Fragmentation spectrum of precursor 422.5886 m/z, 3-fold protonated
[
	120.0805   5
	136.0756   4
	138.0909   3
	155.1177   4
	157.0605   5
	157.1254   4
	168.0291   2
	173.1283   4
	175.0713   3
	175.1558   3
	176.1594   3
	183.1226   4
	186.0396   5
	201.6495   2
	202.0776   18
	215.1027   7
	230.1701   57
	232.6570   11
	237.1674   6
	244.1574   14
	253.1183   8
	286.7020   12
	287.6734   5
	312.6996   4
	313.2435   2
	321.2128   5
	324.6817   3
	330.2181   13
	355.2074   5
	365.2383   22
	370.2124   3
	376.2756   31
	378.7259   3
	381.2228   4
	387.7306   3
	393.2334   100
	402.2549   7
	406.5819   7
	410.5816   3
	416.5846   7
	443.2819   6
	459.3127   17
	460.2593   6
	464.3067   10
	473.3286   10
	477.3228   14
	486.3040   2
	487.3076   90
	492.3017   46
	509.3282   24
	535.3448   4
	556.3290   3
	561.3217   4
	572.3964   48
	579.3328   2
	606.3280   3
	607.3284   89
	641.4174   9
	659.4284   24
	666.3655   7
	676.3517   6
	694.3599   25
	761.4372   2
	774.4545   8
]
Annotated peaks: [(376.2756, "y1"), (473.3286, "y2"), (237.1674, "y2^2"), (572.3964, "y3"), (286.7020, "y3^2"), (659.4284, "y4"), (330.2181, "y4^2"), (460.2593, "b2"), (607.3284, "b3"), (694.3599, "b4"), (641.4174, "y4-H2O"), (321.2128, "y4-H2O^2"), (676.3517, "b4-H2O"), (579.3328, "a3"), (666.3655, "a4"), (416.5846, "parent-H2O^3"), (120.0805, "imm(F)"), (230.1701, "cleaved tag")]
Sequences that fit: {"[+229.1629]-ETFSVPK[+229.1629]": "65%", "something unlisted": "35%"}
Observed mass: 1264.744 Da

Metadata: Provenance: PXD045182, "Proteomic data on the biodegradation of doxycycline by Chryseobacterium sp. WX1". The material is from Chryseobacterium sp. P567. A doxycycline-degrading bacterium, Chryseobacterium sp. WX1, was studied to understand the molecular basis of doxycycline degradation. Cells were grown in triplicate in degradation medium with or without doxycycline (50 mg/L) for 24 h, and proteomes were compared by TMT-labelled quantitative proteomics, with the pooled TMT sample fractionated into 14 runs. The peptides result from digestion with trypsin. Measured on Orbitrap Exploris 480 (HCD).